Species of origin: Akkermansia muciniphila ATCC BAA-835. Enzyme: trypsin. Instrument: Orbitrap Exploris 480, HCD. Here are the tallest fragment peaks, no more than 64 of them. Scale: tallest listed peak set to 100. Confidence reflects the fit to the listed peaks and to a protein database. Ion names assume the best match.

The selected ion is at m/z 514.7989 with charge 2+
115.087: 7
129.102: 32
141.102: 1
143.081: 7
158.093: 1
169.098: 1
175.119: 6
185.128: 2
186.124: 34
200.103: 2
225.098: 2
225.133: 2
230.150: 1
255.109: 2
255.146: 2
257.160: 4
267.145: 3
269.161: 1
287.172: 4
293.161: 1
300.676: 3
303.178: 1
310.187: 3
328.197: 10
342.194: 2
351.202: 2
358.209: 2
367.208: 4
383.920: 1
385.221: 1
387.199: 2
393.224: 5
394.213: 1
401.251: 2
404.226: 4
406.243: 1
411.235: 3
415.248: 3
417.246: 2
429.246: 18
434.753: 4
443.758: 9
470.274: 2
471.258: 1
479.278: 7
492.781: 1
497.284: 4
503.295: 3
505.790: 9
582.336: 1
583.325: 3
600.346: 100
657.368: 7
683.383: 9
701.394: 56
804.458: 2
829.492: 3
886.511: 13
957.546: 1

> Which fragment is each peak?
175.119,y_1 +R
303.178,y_2 +Q
404.226,y_3 +T
503.295,y_4 +V
600.346,y_5 +P
300.676,y_5++
701.394,y_6 +T
351.202,y_6++
829.492,y_7 +K
415.248,y_7++
886.511,y_8 +G
443.758,y_8++
957.546,y_9 +A
479.278,y_9++
143.081,b_2 +AA
200.103,b_3 +G
328.197,b_4 +K
429.246,b_5 +T
158.093,y_1-NH3
387.199,y_3-NH3
582.336,y_5-H2O
583.325,y_5-NH3
683.383,y_6-H2O
342.194,y_6-H2O++
406.243,y_7-H2O++
434.753,y_8-H2O++
470.274,y_9-H2O++
310.187,b_4-H2O
411.235,b_5-H2O
115.087,a_2
401.251,a_5
505.790,precursor-H2O++
186.124,internal GK
230.150,internal KT
257.160,internal AGK
269.161,internal GKT-H2O
287.172,internal GKT
358.209,internal AGKT

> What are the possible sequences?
{"AAGKTPVTQR": "99%"}

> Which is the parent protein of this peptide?
Phosphomethylpyrimidine synthase (thiC, B2UN46), residues 98 to 107.

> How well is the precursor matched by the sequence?
Since the calculated m/z is 514.7960, the error works out to +5.6 ppm.

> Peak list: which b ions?
b2, b3, b4 and b5.